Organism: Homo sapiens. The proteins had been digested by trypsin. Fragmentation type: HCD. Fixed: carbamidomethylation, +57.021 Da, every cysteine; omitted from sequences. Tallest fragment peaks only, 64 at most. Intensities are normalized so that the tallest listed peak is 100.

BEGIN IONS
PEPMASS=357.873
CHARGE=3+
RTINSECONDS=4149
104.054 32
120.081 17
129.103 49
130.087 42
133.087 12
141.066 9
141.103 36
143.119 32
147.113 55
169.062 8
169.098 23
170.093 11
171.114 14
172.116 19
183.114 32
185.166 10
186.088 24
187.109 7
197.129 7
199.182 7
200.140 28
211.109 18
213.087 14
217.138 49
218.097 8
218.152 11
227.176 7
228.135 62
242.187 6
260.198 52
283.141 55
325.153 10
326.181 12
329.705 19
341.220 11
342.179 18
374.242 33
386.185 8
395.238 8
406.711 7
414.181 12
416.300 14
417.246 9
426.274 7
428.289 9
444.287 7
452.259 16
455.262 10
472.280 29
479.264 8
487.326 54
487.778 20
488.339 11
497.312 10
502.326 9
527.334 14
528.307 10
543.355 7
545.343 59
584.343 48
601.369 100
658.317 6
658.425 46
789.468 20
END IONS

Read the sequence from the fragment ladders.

A precursor at m/z 357.873 with charge 3+ means a neutral mass of 1070.597 Da.

Reading the y ions from the C-terminus, with water plus a proton (19.018) as the start:
y1 147.113: +128.095 = K
y2 260.198: +113.085 = L/I
y3 416.300: +156.102 = R
y4 545.343: +129.043 = E
y5 658.425: +113.082 = L/I
y6 789.468: +131.043 = M
Subtract the last y ion from the whole peptide (MH+): 282.14 = a stretch of undetermined residues

Reading from the N-terminal end, the b series starts at a proton (1.007):
b2 169.098: +168.091 = a gap that may be A + P (this step gives no order)
b3 283.141: +114.043 = N
b4 414.181: +131.040 = M

Sequence with mass gaps: [gap 168.091]NMLERLK. L = Leu or Ile.

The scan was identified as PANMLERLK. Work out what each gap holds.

168.091 = PA (calculated 168.090)
Its calculated mass is 1070.591 Da, and the precursor gives 1070.597.

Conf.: 99%
Peaks accounted for:
104.05,immonium M
129.10,y1-H2O
130.09,y1-NH3
141.10,a2
147.11,y1
169.10,b2
200.14,y3-NH3^2
242.19,y2-H2O
260.20,y2
283.14,b3
386.19,a4
395.24,y6^2
406.71,b7^2
414.18,b4
416.30,y3
452.26,y7^2
479.26,y8-NH3^2
487.78,y8^2
527.33,y4-H2O
545.34,y4
658.43,y5
789.47,y6